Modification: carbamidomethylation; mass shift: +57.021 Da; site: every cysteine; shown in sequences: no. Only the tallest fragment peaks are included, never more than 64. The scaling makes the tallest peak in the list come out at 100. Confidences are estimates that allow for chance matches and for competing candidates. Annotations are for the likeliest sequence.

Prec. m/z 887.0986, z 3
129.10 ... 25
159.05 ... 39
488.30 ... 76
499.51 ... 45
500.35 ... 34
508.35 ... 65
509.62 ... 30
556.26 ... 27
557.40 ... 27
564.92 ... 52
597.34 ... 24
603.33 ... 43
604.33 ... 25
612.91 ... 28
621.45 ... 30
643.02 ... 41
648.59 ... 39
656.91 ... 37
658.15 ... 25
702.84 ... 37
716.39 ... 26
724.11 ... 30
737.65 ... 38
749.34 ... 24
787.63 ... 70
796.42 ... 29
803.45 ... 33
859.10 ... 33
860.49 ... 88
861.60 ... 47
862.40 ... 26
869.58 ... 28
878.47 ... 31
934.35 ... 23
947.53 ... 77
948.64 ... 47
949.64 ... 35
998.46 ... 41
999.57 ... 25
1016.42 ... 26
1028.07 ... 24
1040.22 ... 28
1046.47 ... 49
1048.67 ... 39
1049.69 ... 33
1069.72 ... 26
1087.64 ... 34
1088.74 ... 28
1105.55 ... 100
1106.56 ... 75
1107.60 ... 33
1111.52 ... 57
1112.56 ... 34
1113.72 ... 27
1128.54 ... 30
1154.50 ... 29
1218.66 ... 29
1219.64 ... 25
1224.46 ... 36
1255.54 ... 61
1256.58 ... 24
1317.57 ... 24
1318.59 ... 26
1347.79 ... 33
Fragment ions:
1105.55  y11
860.49  y8
947.53  y9
488.30  y4
1106.56  y11 M+1
508.35  b8^2
1111.52  b9-NH3
564.92  b9^2
948.64  y9 M+1
861.60  y8 M+1
603.33  y5
998.46  b8-NH3
1048.67  y10
656.91  b11^2
1112.56  b9-NH3 M+1
803.45  y7
1347.79  y13
1049.69  y10 M+1
1128.54  b9
621.45  b10^2
1218.66  y12
716.39  y6
1219.64  y12 M+1
999.57  b8-NH3 M+1
What it could be:
- QPDHVM[+15.9949]QYLLAELGTSGSLDGQQR, probability 99%
PTMs: oxidation on M6
Theoretical neutral mass: 2658.2708 Da
Matched intensity: 47%
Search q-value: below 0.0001
Residues the ladder does not order: Q1-Y8, G21-R24

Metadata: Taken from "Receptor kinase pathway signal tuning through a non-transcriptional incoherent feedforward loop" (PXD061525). Sample origin: Arabidopsis thaliana. Sample conditions: treatment: CLE45 peptide; material: roots; dose: 20 nM; time: 3 h treatment; extract: anti-GFP immunoprecipitate, gel lane 15-250 kDa. Proteins were cut into peptides with trypsin. Data acquired on Orbitrap Fusion. MS2 resolution: low (0.5 m/z tolerance).